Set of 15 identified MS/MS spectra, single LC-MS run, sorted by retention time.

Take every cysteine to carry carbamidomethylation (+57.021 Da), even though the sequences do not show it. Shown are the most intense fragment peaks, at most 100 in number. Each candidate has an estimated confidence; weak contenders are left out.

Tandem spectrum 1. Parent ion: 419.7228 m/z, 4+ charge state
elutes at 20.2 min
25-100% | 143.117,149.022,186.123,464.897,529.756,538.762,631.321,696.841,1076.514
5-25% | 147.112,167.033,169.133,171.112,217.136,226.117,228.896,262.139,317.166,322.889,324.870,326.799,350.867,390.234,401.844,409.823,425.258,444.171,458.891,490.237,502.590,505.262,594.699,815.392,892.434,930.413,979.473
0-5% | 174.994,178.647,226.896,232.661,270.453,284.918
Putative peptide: GLIMGKPSGSDKDKDK [near certain]
Calculated monoisotopic mass: 1674.8611 Da | Explained intensity: 59% | Observed mass: 1674.862 Da
Identified fragments: 143.117 (a2) | 147.112 (y1) | 171.112 (b2) | 186.123 (internal GK) | 262.139 (y2) | 390.234 (y3) | 444.171 (internal PSGSD) | 464.897 (y13³⁺) | 490.237 (y9²⁺) | 502.590 (y14³⁺) | 505.262 (y4) | 529.756 (y10-H2O²⁺) | 538.762 (y10²⁺) | 631.321 (y12²⁺) | 696.841 (y13²⁺) | 892.434 (y8) | 979.473 (y9) | 1076.514 (y10)

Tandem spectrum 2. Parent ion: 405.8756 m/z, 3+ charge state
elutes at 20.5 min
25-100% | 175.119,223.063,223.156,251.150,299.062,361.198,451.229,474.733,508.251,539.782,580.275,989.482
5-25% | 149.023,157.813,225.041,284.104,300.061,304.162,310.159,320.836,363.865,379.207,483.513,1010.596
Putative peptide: HLQEKEFER [near certain]
Calculated monoisotopic mass: 1214.6044 Da | Explained intensity: 65% | Observed mass: 1214.605 Da
Identified fragments: 175.119 (y1) | 223.156 (a2) | 251.150 (b2) | 304.162 (y2) | 310.159 (b5-NH3²⁺) | 361.198 (b3-H2O) | 379.207 (b3) | 451.229 (y3) | 474.733 (y7-NH3²⁺) | 508.251 (b4) | 539.782 (y8²⁺) | 580.275 (y4)

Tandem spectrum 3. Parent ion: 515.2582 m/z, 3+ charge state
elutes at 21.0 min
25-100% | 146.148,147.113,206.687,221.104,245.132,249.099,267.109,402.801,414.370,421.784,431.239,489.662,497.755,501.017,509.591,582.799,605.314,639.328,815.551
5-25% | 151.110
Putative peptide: EHLSTDAGKEVTEK [very likely]
Calculated monoisotopic mass: 1542.7526 Da | Explained intensity: 47% | Observed mass: 1542.753 Da
Identified fragments: 147.113 (y1) | 249.099 (b2-H2O) | 267.109 (b2) | 431.239 (y8²⁺) | 509.591 (precursor-NH3³⁺) | 582.799 (y11²⁺) | 605.314 (y5) | 639.328 (y12²⁺)

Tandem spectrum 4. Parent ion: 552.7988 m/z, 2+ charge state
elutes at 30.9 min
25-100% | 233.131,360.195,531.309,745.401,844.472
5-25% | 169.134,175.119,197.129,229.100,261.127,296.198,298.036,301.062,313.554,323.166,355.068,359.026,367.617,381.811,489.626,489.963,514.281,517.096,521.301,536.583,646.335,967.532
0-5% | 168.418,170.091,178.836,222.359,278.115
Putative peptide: M[+15.9949]LVVDPMKR [near certain]
Calculated monoisotopic mass: 1103.5831 Da | Explained intensity: 74% | Observed mass: 1103.583 Da
Identified fragments: 175.119 (y1) | 197.129 (b2-CH4SO) | 229.100 (internal PM) | 233.131 (a2) | 261.127 (b2) | 296.198 (b3-CH4SO) | 360.195 (b3) | 514.281 (y4-NH3) | 531.309 (y4) | 646.335 (y5) | 745.401 (y6) | 844.472 (y7)

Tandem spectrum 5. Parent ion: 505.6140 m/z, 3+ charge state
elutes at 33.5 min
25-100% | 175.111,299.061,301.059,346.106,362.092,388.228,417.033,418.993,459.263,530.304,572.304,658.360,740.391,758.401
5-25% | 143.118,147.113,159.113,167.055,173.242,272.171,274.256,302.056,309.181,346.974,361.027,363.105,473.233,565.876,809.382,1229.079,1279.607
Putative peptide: KGASEVVSVGAAAAAAR [very likely]
Calculated monoisotopic mass: 1513.8213 Da | Explained intensity: 31% | Observed mass: 1513.820 Da
Identified fragments: 388.228 (y4) | 459.263 (y5) | 473.233 (b5) | 530.304 (y6) | 572.304 (b6) | 658.360 (y8) | 740.391 (b8-H2O) | 758.401 (b8)

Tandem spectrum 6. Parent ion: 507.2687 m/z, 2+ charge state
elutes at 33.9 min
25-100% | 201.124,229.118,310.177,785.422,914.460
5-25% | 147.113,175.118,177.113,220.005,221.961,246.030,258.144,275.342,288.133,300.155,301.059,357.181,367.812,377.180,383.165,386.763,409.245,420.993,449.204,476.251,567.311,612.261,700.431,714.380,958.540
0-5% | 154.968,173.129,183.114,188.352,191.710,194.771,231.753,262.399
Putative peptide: VEAFSAVYK [near certain]
Calculated monoisotopic mass: 1012.5229 Da | Explained intensity: 67% | Observed mass: 1012.523 Da
Identified fragments: 147.113 (y1) | 201.124 (a2) | 229.118 (b2) | 258.144 (internal SAV) | 300.155 (b3) | 310.177 (y2) | 377.180 (internal AFSA) | 409.245 (y3) | 567.311 (y5) | 714.380 (y6) | 785.422 (y7) | 914.460 (y8)

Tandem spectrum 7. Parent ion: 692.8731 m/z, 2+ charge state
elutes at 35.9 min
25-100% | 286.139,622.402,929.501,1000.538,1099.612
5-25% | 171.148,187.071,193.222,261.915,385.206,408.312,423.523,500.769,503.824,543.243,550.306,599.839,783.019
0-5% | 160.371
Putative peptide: ADVVACFPHLKK [very likely]
Calculated monoisotopic mass: 1383.7333 Da | Explained intensity: 80% | Observed mass: 1383.732 Da
Identified fragments: 187.071 (b2) | 286.139 (b3) | 385.206 (b4) | 500.769 (y8²⁺) | 550.306 (y9²⁺) | 599.839 (y10²⁺) | 622.402 (y5) | 929.501 (y7) | 1000.538 (y8) | 1099.612 (y9)

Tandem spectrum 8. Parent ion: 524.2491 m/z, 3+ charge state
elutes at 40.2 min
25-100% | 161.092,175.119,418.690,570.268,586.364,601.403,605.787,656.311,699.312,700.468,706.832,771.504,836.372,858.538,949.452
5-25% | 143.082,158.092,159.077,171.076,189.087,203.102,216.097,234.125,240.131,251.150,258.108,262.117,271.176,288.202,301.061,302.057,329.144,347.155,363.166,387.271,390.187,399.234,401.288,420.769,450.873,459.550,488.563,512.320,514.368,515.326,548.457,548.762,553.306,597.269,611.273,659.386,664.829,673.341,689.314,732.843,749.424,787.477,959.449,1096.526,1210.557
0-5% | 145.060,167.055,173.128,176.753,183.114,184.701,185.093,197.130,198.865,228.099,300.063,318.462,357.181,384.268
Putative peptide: ASTTNFLHEYMTR [near certain]
Calculated monoisotopic mass: 1569.7246 Da | Explained intensity: 35% | Observed mass: 1569.725 Da
Identified fragments: 158.092 (y1-NH3) | 159.077 (b2) | 175.119 (y1) | 363.166 (internal TNF) | 418.690 (y6²⁺) | 548.762 (y8²⁺) | 570.268 (y4) | 597.269 (y9-NH3²⁺) | 605.787 (y9²⁺) | 656.311 (y10²⁺) | 699.312 (y5) | 706.832 (y11²⁺) | 836.372 (y6) | 949.452 (y7) | 1096.526 (y8) | 1210.557 (y9)
Probably mixed in: RELIFKEDGQEYAQVLR (4+), giving 288.202 (y2) | 387.271 (y3) | 399.234 (b3) | 512.320 (b4) | 515.326 (y4) | 586.364 (y5) | 659.386 (b5) | 787.477 (b6)

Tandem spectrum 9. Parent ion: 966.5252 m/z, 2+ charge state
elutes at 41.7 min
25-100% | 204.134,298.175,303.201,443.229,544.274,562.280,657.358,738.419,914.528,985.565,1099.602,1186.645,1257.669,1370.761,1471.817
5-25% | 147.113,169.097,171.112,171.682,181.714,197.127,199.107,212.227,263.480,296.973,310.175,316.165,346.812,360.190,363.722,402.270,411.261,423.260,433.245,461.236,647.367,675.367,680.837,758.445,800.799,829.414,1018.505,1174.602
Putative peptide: TPVYTIASNAGVEGAVVVGK [near certain]
Calculated monoisotopic mass: 1931.0364 Da | Explained intensity: 72% | Observed mass: 1931.036 Da
Identified fragments: 147.113 (y1) | 171.112 (a2) | 197.127 (internal PV) | 199.107 (b2) | 204.134 (y2) | 298.175 (b3) | 303.201 (y3) | 360.190 (internal PVY) | 402.270 (y4) | 433.245 (a4) | 443.229 (b4-H2O) | 461.236 (b4) | 544.274 (b5-H2O) | 562.280 (b5) | 657.358 (b6-H2O) | 675.367 (b6) | 758.445 (y8) | 914.528 (y10) | 985.565 (y11) | 1018.505 (b10) | 1099.602 (y12) | 1174.602 (b12) | 1186.645 (y13) | 1257.669 (y14) | 1370.761 (y15) | 1471.817 (y16)

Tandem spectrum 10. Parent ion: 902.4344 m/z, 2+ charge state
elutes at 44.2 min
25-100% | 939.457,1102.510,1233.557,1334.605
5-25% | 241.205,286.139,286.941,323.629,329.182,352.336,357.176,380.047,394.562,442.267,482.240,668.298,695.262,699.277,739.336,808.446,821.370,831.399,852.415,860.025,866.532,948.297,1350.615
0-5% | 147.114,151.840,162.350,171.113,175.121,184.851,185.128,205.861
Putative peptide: LADGITMYSIAADSYGR [near certain]
Calculated monoisotopic mass: 1802.8509 Da | Explained intensity: 68% | Observed mass: 1802.854 Da
Identified fragments: 171.113 (internal GI) | 175.121 (y1) | 185.128 (b2) | 286.139 (internal DGI) | 329.182 (a4) | 357.176 (b4) | 482.240 (y4) | 668.298 (y6) | 739.336 (y7) | 852.415 (y8) | 939.457 (y9) | 1102.510 (y10) | 1233.557 (y11) | 1334.605 (y12)

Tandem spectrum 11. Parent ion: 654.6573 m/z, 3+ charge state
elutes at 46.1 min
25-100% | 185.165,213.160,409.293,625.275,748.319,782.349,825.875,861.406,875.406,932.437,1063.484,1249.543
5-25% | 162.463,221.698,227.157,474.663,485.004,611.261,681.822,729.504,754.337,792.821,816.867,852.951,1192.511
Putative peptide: VIVSGGSIGEMALHFCER [near certain]
Calculated monoisotopic mass: 1960.9499 Da | Explained intensity: 80% | Observed mass: 1960.950 Da
Identified fragments: 185.165 (a2) | 213.160 (b2) | 611.261 (y4) | 625.275 (y10²⁺) | 681.822 (y11²⁺) | 748.319 (y5) | 782.349 (y14²⁺) | 816.867 (y15-H2O²⁺) | 825.875 (y15²⁺) | 861.406 (y6) | 875.406 (y16²⁺) | 932.437 (y7) | 1063.484 (y8) | 1192.511 (y9) | 1249.543 (y10)

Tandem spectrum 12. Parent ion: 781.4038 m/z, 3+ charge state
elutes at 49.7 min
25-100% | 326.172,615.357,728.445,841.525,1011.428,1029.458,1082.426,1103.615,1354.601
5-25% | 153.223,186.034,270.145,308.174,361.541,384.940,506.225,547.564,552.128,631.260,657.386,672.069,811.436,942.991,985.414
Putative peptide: [-17.0265]-QMTMRPEATPLDFLIRPQSK [very likely]
Calculated monoisotopic mass: 2341.1923 Da | Explained intensity: 66% | Observed mass: 2341.190 Da
Identified fragments: 270.145 (internal ATP) | 326.172 (internal PLD) | 506.225 (b9-H2O²⁺) | 615.357 (y5) | 631.260 (b5) | 657.386 (y11²⁺) | 728.445 (y6) | 841.525 (y7) | 1011.428 (b9-H2O) | 1029.458 (b9) | 1103.615 (y9) | 1354.601 (b12)

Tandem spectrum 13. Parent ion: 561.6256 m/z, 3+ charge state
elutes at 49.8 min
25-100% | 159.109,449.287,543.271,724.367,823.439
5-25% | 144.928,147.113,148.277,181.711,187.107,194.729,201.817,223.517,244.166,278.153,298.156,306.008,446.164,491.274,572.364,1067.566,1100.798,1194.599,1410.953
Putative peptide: SVWKDPFVDAFLMK [very likely]
Calculated monoisotopic mass: 1681.8538 Da | Explained intensity: 25% | Observed mass: 1681.855 Da
Identified fragments: 147.113 (y1) | 187.107 (b2) | 278.153 (y2) | 724.367 (y6) | 823.439 (y7) | 1067.566 (y9)

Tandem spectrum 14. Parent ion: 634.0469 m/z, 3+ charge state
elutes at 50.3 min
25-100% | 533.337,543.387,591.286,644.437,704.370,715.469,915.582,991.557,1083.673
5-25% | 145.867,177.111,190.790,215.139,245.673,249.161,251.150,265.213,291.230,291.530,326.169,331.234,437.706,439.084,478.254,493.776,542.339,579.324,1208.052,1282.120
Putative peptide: IPDIQHLPATVATIVALK [very likely]
Calculated monoisotopic mass: 1899.1193 Da | Explained intensity: 63% | Observed mass: 1899.119 Da
Identified fragments: 215.139 (internal TI) | 251.150 (internal HL) | 326.169 (b3) | 331.234 (y3) | 533.337 (y11-H2O²⁺) | 542.339 (y11²⁺) | 543.387 (y5) | 591.286 (internal PDIQH) | 644.437 (y6) | 704.370 (b6) | 715.469 (y7) | 915.582 (y9) | 1083.673 (y11)

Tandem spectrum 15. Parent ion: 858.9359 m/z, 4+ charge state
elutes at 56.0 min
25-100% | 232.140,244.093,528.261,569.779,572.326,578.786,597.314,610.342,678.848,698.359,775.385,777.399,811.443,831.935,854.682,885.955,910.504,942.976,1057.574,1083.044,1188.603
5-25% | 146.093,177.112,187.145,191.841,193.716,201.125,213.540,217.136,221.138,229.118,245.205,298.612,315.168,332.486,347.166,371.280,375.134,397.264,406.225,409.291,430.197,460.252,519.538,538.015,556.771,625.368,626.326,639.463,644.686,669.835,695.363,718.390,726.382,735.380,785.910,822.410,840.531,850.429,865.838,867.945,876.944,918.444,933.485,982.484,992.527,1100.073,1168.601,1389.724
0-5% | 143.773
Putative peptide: KGEDLFVEHTLSLTEALCGFQFVLTHLDGR [near certain]
Calculated monoisotopic mass: 3431.7184 Da | Explained intensity: 62% | Observed mass: 3431.714 Da
Identified fragments: 201.125 (internal LS) | 229.118 (internal DL) | 232.140 (y2) | 315.168 (b3) | 347.166 (y3) | 406.225 (y7²⁺) | 430.197 (b4) | 460.252 (y4) | 528.261 (b9²⁺) | 569.779 (b10-H2O²⁺) | 578.786 (b10²⁺) | 597.314 (y5) | 626.326 (b11-H2O²⁺) | 669.835 (b12-H2O²⁺) | 678.848 (b12²⁺) | 695.363 (y12²⁺) | 698.359 (y6) | 726.382 (b13-H2O²⁺) | 735.380 (b13²⁺) | 775.385 (y13²⁺) | 777.399 (b14-NH3²⁺) | 785.910 (b14²⁺) | 811.443 (y7) | 831.935 (y14²⁺) | 850.429 (b15²⁺) | 854.682 (precursor-NH3⁴⁺) | 876.944 (b16-H2O²⁺) | 885.955 (b16²⁺) | 910.504 (y8) | 918.444 (b8) | 933.485 (b17-H2O²⁺) | 982.484 (y17²⁺) | 1057.574 (y9) | 1168.601 (y10-NH3) | 1188.603 (b21²⁺) | 1389.724 (y12)

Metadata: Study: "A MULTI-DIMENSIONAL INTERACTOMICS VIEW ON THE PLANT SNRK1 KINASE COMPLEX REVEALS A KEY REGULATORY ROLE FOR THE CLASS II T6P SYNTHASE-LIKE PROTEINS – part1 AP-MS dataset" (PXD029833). The material is from Arabidopsis thaliana. Peptides were produced with trypsin as the protease.